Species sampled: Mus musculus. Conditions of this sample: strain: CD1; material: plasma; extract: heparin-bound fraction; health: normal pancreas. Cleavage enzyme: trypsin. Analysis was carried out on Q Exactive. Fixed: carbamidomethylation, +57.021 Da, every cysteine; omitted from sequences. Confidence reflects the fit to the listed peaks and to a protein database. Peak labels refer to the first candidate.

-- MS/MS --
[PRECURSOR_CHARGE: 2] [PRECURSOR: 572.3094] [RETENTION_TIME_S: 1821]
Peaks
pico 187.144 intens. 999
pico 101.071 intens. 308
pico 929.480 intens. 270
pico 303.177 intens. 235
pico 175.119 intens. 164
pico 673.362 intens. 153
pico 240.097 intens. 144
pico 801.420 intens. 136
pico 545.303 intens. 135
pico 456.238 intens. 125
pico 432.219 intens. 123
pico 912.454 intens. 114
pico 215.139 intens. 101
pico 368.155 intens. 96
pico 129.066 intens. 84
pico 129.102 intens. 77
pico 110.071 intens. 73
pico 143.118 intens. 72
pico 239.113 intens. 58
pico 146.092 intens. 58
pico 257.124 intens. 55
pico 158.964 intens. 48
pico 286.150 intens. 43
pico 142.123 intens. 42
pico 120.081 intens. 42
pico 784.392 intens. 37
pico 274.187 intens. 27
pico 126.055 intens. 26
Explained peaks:
101.071  immonium Q
175.119  y1
187.144  a2
215.139  b2
257.124  int. QQ
286.150  y2-NH3
303.177  y2
432.219  y3
456.238  y7-H2O(2+)
545.303  y4
673.362  y5
784.392  y6-NH3
801.420  y6
912.454  y7-NH3
929.480  y7
Call: TIQQQLEQR, probability 0.99
Calculated mass: 1142.6044 Da | Bond coverage: 7 of 8 | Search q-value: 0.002 | Precursor neutral mass: 1142.604 Da